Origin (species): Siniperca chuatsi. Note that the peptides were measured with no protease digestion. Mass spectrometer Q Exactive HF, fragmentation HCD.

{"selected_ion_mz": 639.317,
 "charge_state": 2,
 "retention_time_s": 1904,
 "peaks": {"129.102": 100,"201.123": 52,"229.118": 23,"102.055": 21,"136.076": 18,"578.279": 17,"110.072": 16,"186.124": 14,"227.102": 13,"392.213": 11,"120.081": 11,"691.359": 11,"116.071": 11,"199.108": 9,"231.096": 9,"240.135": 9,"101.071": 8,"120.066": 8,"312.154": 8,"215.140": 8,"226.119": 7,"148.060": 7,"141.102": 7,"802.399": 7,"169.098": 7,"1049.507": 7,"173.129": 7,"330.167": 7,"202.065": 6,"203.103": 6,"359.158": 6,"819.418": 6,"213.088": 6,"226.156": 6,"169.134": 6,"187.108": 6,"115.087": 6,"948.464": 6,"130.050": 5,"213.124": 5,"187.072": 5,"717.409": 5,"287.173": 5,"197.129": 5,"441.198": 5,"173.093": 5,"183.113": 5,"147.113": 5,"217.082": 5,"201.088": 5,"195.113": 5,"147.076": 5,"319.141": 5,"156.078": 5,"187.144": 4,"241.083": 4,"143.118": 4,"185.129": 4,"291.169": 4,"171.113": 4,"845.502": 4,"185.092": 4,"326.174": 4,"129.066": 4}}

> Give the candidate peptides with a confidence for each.
1. DLTEQIGETGKS (very strong, 99%)

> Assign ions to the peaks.
101.071 (imm. Q), 102.055 (imm. E), 201.123 (a2), 229.118 (b2), 287.173 (int. TGK), 291.169 (y3), 312.154 (b3-18), 330.167 (b3), 359.158 (int. TEQ), 392.213 (y4), 441.198 (b4-18), 578.279 (y6), 691.359 (y7), 802.399 (y8-17), 819.418 (y8), 948.464 (y9), 1049.507 (y10)

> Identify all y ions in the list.
y3, y4, y6, y7, y8, y9 and y10.

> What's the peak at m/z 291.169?
m/z 291.169, ion y3, the last 3 residues (GKS), charge 1+.

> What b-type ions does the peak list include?
b2 and b3.